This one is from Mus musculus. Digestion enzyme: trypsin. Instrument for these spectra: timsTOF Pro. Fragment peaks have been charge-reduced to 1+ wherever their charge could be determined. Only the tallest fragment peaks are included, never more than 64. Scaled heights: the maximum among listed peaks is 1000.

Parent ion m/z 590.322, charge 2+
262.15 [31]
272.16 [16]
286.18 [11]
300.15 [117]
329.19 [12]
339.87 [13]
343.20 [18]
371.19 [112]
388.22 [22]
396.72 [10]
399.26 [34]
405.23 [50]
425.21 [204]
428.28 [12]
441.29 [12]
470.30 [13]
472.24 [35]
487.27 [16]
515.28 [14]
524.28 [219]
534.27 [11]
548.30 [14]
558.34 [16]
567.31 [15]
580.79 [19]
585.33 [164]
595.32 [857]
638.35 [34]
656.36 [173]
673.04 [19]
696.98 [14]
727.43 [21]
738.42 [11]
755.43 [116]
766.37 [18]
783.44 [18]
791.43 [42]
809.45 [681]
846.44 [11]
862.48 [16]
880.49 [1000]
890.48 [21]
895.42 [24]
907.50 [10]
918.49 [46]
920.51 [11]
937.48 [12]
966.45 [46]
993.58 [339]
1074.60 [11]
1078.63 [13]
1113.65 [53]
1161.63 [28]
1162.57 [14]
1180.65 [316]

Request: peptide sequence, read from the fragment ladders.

The precursor's neutral mass is 1178.629 Da, given m/z 590.322 and charge 2+.

y ions, from the C-terminus, starting at water plus a proton (19.018):
y2 262.15: +243.13 = possibly D + K, or R + S (order not shown)
y3 425.21: +163.06 = Y
y4 524.28: +99.07 = V
y5 595.32: +71.04 = A
y ion 809.45: +214.13 = possibly L/I + T (order not shown)
y ion 880.49: +71.04 = A
y ion 993.58: +113.09 = L/I
Last y ion to MH+: 186.06 = possibly A + D, or E + G (order not shown)

From a start of one proton (1.007), the b ions read from the N-terminal end:
b ion 300.15: +299.14 = a gap of unknown composition
b ion 371.19: +71.04 = A
b ion 585.33: +214.14 = possibly L/I + T (order not shown)
b ion 656.36: +71.03 = A
b ion 755.43: +99.07 = V
b ion 918.49: +163.06 = Y
The last b ion falls 243.14 short of MH+ minus water, which corresponds to possibly D + K, or R + S (order not shown)

So far the sequence reads [186.06]LA[214.14]AVY[243.13], with masses in place of the unread parts. L = Leu or Ile.

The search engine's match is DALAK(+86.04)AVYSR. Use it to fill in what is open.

186.06: DA, 186.064 by calculation
214.14: K(+86.04), 214.132 by calculation
243.13: SR, 243.133 by calculation
Peptide mass: 1178.630 Da (calculated).

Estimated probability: 0.90
Fragment ions: [(262.15, "y_2"), (425.21, "y_3"), (524.28, "y_4"), (595.32, "y_5"), (809.45, "y_6"), (405.23, "y_6^2"), (880.49, "y_7"), (993.58, "y_8"), (300.15, "b_3"), (371.19, "b_4"), (585.33, "b_5"), (656.36, "b_6"), (755.43, "b_7"), (918.49, "b_8"), (791.43, "y_6-H2O"), (396.72, "y_6-NH3^2"), (862.48, "y_7-H2O"), (567.31, "b_5-H2O"), (638.35, "b_6-H2O"), (272.16, "a_3"), (727.43, "a_7"), (399.26, "LAK(+86.04) internal"), (470.30, "ALAK(+86.04) internal"), (548.30, "K(+86.04)AVY internal")]